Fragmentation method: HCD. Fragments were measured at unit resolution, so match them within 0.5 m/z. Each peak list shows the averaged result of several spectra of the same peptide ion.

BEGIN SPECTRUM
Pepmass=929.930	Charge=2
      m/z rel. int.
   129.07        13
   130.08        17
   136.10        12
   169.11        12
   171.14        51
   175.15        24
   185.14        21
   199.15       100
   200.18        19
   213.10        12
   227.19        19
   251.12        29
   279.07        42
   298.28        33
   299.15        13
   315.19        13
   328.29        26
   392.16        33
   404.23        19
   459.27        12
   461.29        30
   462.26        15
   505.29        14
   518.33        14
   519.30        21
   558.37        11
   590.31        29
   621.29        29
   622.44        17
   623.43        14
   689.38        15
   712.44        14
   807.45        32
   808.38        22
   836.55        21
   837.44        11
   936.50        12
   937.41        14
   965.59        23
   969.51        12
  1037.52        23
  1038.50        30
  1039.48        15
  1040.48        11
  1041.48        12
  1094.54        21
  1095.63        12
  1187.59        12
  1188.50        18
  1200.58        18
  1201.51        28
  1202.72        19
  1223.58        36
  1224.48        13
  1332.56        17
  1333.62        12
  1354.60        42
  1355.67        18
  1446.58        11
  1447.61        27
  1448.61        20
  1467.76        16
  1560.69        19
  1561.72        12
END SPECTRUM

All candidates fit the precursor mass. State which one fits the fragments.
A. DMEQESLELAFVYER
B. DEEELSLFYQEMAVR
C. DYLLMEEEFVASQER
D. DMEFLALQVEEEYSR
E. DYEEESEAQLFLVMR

Answer: C

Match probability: 0.99
Fragment ions:
1354.60 → y11
279.07 → b2
1223.58 → y10
392.16 → b3
251.12 → a2
590.31 → y5
175.15 → y1
965.59 → y8
519.30 → y4
1094.54 → y9
836.55 → y7
1355.67 → y11 isotope
1467.76 → y12
689.38 → y6
505.29 → b4
1224.48 → y10 isotope
136.10 → Y immonium
1095.63 → y9 isotope
837.44 → y7 isotope